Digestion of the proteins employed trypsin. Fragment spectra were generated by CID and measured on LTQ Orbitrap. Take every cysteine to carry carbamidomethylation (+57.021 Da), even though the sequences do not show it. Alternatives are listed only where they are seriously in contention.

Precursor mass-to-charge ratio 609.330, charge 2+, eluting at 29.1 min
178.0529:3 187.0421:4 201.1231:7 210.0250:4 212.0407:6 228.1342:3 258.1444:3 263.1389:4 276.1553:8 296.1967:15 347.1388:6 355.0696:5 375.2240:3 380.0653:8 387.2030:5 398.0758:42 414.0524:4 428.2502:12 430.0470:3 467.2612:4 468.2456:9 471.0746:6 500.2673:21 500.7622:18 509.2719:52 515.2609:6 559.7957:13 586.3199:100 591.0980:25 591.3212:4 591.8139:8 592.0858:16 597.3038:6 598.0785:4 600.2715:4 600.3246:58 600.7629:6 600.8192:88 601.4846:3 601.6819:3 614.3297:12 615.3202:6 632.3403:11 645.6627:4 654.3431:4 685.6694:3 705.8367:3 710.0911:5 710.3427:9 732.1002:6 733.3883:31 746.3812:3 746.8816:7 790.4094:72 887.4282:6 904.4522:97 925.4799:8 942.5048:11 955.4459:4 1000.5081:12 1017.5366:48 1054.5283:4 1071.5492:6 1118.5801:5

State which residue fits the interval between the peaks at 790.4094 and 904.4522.
Measured gap 114.0428 versus residue mass 114.0429: a match to asparagine (N).

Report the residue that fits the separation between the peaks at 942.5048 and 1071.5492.
Spacing 129.0444 -> glutamate (E), residue mass 129.0426.

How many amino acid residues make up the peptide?
Number of residues: 11.

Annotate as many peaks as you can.
586.3199 y5+
904.4522 y8+
600.8192 precursor-NH3++
790.4094 y7+
600.3246 precursor-H2O++
509.2719 y9++
1017.5366 y9+
733.3883 y6+
500.2673 y9-H2O++
500.7622 y9-NH3++
296.1967 b3-H2O+
559.7957 y10++
614.3297 b6-H2O+
1000.5081 y9-NH3+
428.2502 b4+
942.5048 b9+
632.3403 b6+
468.2456 b5-NH3+
925.4799 b9-NH3+
276.1553 y2+
201.1231 b2+
1071.5492 b10+
887.4282 y8-NH3+
1118.5801 y10+
467.2612 b5-H2O+
1054.5283 b10-NH3+
375.2240 y3+
258.1444 y2-H2O+
228.1342 IN internal

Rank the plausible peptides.
VTINGFPNVEK
Confidence in the match: confident